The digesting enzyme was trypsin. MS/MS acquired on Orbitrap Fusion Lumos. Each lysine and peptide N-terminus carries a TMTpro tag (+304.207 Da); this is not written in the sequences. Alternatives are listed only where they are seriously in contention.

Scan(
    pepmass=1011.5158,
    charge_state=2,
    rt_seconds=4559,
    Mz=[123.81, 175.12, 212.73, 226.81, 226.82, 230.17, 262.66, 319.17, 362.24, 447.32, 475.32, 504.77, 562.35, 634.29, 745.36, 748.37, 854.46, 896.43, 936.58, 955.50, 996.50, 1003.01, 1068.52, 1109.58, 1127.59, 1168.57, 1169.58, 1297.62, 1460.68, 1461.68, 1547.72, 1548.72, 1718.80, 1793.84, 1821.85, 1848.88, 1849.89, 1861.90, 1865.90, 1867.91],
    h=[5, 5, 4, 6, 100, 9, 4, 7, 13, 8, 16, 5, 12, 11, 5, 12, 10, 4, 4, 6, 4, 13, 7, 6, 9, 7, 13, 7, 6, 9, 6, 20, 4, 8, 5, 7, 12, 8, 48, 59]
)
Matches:
#1 GISYETATFPW[+3.9949]AASGR: very likely
PTMs: oxidation to kynurenine on W11
Elemental formula: C85[13C]7H137N21[15N]2O28
Calculated monoisotopic mass: 2021.0179 Da
Mass error: -0.4 ppm
Intensity explained: 33%
Backbone bonds with an ion: 11 of 15
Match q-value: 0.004
Peak identities: y1 at 175.12, y3 at 319.17, y7 at 748.37, y9 at 996.50, y11 at 1168.57, y12 at 1297.62, y13 at 1460.68, y14 at 1547.72, b1 at 362.24, b2 at 475.32, b3 at 562.35, b5 at 854.46, b6 at 955.50, b8 at 1127.59, y6-NH3 at 634.29, b8-H2O at 1109.58, a2 at 447.32, prec-NH3++ at 1003.01, y13 iso1 at 1461.68